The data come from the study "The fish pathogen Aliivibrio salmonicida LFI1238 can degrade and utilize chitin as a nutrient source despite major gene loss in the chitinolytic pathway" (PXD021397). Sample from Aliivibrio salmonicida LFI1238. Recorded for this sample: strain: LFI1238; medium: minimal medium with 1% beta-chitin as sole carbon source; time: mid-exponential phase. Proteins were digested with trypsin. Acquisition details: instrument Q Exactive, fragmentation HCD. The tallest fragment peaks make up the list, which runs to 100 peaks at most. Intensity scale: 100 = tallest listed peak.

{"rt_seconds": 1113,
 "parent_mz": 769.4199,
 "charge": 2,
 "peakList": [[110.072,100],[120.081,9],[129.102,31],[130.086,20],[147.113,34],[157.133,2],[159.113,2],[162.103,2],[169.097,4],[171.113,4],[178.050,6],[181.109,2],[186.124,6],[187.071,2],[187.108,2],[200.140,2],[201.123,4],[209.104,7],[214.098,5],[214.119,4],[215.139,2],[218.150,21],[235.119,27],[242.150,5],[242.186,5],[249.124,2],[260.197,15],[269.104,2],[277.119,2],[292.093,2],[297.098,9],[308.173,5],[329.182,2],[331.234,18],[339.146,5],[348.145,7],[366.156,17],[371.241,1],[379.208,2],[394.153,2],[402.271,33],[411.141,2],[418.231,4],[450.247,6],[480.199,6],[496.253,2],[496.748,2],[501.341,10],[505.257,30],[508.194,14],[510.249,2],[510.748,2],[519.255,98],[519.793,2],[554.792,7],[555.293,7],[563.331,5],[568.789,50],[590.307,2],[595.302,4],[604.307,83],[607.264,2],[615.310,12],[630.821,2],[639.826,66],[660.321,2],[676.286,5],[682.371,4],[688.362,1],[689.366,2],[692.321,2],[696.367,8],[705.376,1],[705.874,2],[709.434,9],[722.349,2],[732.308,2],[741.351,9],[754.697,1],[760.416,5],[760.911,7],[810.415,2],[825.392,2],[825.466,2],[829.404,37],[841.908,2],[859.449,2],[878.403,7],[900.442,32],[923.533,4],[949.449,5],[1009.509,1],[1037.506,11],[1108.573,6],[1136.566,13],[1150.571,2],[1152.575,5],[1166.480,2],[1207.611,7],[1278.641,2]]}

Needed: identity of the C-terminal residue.
Lysine, K.

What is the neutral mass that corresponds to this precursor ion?
The m/z less the proton mass (1.00728), all multiplied by 2, is 1536.825 Da.

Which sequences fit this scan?
1) ITREDVDAHVAALK (very high)

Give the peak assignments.
147.11 y1 | 260.20 y2 | 331.23 y3 | 402.27 y4 | 501.34 y5 | 709.43 y7 | 923.53 y9 | 215.14 b2 | 371.24 b3 | 615.31 b5 | 829.40 b7 | 900.44 b8 | 1037.51 b9 | 519.26 b9 2+ | 1136.57 b10 | 568.79 b10 2+ | 1207.61 b11 | 604.31 b11 2+ | 1278.64 b12 | 639.83 b12 2+ | 696.37 b13 2+ | 129.10 y1-H2O | 130.09 y1-NH3 | 242.19 y2-H2O | 1150.57 y11-NH3 | 510.25 b9-H2O 2+ | 595.30 b11-H2O 2+ | 630.82 b12-H2O 2+ | 1009.51 a9 | 1108.57 a10 | 760.42 precursor-H2O 2+ | 760.91 precursor-NH3 2+ | 171.11 int. VA | 181.11 int. AH-CO | 187.07 int. DA | 209.10 int. AH | 242.15 int. VAA | 308.17 int. AHV | 379.21 int. AHVA | 110.07 imm H

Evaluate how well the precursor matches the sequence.
Against the calculated m/z of 769.4203, the error is -0.5 ppm.

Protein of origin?
Dihydrolipoyllysine-residue succinyltransferase component of 2-oxoglutarate dehydrogenase complex (sucB, B6EHV5), residues 140 to 153.

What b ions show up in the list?
b2, b3, b5, b7, b8, b9, b10, b11, b12 and b13.